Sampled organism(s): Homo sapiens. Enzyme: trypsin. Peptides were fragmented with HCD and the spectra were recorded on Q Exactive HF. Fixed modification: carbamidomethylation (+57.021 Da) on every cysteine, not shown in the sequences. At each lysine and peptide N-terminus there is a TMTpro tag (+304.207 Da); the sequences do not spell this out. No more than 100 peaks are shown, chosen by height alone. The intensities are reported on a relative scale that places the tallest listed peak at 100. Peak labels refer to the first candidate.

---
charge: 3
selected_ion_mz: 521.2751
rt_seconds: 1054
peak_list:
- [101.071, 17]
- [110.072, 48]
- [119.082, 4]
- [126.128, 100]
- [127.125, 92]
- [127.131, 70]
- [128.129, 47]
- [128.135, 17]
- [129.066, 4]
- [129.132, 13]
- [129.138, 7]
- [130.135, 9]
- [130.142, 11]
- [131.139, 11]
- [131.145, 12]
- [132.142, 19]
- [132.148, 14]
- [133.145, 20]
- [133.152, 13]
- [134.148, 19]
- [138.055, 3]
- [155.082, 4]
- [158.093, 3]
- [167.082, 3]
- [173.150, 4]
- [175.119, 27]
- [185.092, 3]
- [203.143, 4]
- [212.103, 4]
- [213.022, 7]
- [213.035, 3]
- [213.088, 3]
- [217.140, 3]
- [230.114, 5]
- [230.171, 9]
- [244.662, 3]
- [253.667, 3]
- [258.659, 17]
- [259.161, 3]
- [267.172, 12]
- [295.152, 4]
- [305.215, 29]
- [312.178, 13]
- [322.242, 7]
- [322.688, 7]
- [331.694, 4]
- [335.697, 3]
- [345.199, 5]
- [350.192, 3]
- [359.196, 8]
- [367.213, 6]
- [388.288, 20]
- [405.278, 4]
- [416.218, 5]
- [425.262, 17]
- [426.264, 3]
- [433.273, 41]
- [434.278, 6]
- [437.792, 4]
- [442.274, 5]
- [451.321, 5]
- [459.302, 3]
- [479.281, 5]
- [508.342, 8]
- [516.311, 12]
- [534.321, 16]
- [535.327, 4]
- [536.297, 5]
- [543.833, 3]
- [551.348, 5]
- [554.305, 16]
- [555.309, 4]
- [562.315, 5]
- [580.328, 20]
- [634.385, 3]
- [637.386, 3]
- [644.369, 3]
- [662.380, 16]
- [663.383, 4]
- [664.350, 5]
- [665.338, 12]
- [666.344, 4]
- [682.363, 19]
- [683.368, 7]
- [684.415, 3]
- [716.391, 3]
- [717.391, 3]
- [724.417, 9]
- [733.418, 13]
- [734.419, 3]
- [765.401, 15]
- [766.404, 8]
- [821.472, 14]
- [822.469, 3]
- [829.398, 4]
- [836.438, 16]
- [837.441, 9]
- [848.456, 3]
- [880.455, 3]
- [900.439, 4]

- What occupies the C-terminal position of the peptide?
  Arginine, i.e. R.

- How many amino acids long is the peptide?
  10 residues.

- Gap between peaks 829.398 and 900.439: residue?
  Gap of 71.041 observed, consistent with residue mass 71.037 for alanine (A).

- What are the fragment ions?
  101.071,imm(Q)
110.072,imm(H)
126.128,tag reporter
127.125,tag reporter
127.131,tag reporter
128.129,tag reporter
128.135,tag reporter
129.132,tag reporter
129.138,tag reporter
130.135,tag reporter
130.142,tag reporter
131.139,tag reporter
131.145,tag reporter
132.142,tag reporter
132.148,tag reporter
133.145,tag reporter
133.152,tag reporter
134.148,tag reporter
158.093,y1-NH3
175.119,y1
212.103,int TQ-H2O
230.114,int TQ
295.152,y2-NH3
305.215,whole tag
312.178,y2
405.278,a1
425.262,y3
426.264,y3 iso1
433.273,b1
434.278,b1 iso1
516.311,b2-H2O
534.321,b2
535.327,b2 iso1
536.297,y4-H2O
554.305,y4
555.309,y4 iso1
634.385,a3
644.369,b3-H2O
662.380,b3
663.383,b3 iso1
664.350,y5-H2O
665.338,y5-NH3
666.344,y5-NH3 iso1
682.363,y5
683.368,y5 iso1
716.391,b4-NH3
733.418,b4
734.419,b4 iso1
765.401,y6-CH4SO
766.404,y6-CH4SO iso1
829.398,y6
836.438,y7-CH4SO
837.441,y7-CH4SO iso1
880.455,b5
900.439,y7

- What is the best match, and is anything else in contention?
  QTQAM(+15.99)QELHR
Conf.: 99%
Apparently also in the isolation window: SSTHNKPSEGK/4 at m/z 521.80, with y1 451.321, b2 479.281, y2 508.342, b3 580.328, y3 637.386, b4 717.391, y4 724.417, y5 821.472